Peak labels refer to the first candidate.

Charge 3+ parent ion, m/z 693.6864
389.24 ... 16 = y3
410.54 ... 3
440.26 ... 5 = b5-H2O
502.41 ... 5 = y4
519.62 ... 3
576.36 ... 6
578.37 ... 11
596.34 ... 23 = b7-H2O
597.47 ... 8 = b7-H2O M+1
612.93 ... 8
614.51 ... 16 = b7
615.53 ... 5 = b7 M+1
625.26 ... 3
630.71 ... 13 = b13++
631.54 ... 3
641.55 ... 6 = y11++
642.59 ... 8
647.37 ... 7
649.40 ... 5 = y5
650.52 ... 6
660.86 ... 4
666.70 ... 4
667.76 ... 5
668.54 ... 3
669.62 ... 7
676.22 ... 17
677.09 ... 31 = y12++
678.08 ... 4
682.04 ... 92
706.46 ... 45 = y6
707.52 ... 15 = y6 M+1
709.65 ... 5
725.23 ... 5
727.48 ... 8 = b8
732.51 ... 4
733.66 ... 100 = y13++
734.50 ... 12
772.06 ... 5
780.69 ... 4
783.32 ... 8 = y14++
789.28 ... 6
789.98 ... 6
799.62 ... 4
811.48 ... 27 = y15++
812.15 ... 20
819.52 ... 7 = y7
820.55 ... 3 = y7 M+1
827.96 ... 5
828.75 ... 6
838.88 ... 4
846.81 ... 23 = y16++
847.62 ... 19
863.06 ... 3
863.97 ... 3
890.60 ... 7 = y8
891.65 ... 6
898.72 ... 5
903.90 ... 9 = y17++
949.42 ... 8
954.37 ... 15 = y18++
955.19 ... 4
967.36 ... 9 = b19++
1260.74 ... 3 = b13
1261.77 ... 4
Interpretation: ATTIAGVIADEM[Oxidation]AIGM[Oxidation]INQK
Match probability: 99%
Modifications: oxidation on M12 and oxidation on M16
From protein: UPF0210 protein SAMN02745229_00422 (SAMN02745229_00422, A0A1M5SWC4)
Protein's organism: Butyrivibrio fibrisolvens

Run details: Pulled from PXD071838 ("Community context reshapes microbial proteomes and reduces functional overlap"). The peptides result from digestion with trypsin. Frag. method: CID. MS2 resolution: low (0.5 m/z tolerance).